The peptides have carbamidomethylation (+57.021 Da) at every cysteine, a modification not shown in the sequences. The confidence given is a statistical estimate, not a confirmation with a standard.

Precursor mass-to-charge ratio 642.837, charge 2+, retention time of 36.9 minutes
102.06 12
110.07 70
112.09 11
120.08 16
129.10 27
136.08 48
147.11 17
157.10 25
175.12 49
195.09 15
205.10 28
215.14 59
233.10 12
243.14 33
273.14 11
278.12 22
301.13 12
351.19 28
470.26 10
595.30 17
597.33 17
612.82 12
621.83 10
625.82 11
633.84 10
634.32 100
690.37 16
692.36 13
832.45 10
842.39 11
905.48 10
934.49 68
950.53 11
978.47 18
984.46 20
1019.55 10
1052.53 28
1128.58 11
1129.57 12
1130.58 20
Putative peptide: HGRPLELFCR
Match confidence: 99%
Formula: C56H89N19O14S | Calculated monoisotopic mass: 1283.6557 Da | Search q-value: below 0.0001 | Source protein: E3 ubiquitin-protein ligase TRIM65 (TRIM65, Q6PJ69) | Location: 98-107 | Species: Homo sapiens | Precursor neutral mass: 1283.659 Da | Order taken from the database: H1-G2, P4-E6, L7-F8
Peak annotations: 102.06 is immonium E | 110.07 is immonium H | 112.09 is immonium R-NH3 | 120.08 is immonium F | 175.12 is y1 | 195.09 is b2 | 215.14 is int. LE-CO | 243.14 is int. LE | 351.19 is b3 | 595.30 is y4 | 633.84 is precursor-H2O^2 | 634.32 is precursor-NH3^2 | 690.37 is b6 | 934.49 is y7 | 950.53 is b8 | 1130.58 is y9-NH3

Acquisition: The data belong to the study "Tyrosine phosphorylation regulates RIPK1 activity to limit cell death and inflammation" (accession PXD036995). Taxon: Homo sapiens. The study asks how tyrosine phosphorylation of RIPK1 regulates TNF-induced cell death and inflammation. For the proteomics part, Flag-tagged human RIPK1 was overexpressed in HEK293T cells and immunoprecipitated to identify associated proteins, including candidate kinases, by LC-MS/MS of excised gel bands. Recorded for this sample: strain: HEK293T; material: cells; genotype: overexpression of Flag-tagged human RIPK1; treatment: anti-Flag pull-down of Flag-RIPK1; extract: anti-Flag immunoprecipitate, in-gel tryptic digest. The sample was digested using trypsin. Fragmentation by HCD; spectra measured on Orbitrap Fusion.